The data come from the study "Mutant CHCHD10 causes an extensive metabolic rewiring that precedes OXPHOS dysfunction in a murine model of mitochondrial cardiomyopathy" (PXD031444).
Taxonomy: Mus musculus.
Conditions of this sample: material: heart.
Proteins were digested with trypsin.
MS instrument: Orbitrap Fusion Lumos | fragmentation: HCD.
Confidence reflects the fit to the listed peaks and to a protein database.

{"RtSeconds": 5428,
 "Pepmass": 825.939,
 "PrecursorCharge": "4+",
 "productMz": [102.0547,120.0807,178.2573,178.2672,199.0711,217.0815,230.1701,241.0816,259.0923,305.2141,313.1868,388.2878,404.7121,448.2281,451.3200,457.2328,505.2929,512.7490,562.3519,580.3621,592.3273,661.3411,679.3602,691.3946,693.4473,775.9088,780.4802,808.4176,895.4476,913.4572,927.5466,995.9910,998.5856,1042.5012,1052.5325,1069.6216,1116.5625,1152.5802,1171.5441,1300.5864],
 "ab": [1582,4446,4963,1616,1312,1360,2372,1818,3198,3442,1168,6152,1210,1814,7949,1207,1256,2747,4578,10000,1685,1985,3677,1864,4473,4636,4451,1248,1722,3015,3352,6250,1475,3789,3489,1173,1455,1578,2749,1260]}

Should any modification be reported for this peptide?
Yes, record a TMTpro tag on the N-terminus, a TMTpro tag on K12 and a TMTpro tag on K21.

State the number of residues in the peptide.
Length: 21 residues.

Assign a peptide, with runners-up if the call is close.
(tmtpro)-AESSFSEEEEEK(tmtpro)LQAAFSLEK(tmtpro)
Confidence in the match: 99%

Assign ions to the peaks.
580.3621 = y2; 451.3200 = y1; 995.9910 = b12(2+); 562.3519 = y2-H2O; 693.4473 = y3; 780.4802 = y4; 120.0807 = immonium F; 1042.5012 = b7; 679.3602 = b4; 1052.5325 = b13(2+); 305.2141 = intact tag; 927.5466 = y5; 259.0923 = int EE; 913.4572 = b6; 1171.5441 = b8; 661.3411 = b4-H2O; 691.3946 = int EEK(tmtpro); 241.0816 = int EE-H2O; 895.4476 = b6-H2O; 592.3273 = b3; 102.0547 = immonium E; 998.5856 = y6; 1116.5625 = b14(2+); 217.0815 = int ES; 199.0711 = int ES-H2O; 1300.5864 = b9; 505.2929 = b2; 808.4176 = b5-H2O; 1069.6216 = y7; 313.1868 = int LQA

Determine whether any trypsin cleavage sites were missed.
It contains 1, located after K12.

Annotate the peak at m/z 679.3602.
mz=679.3602; ion=b4; description=the first 4 residues (AESS), charge 1+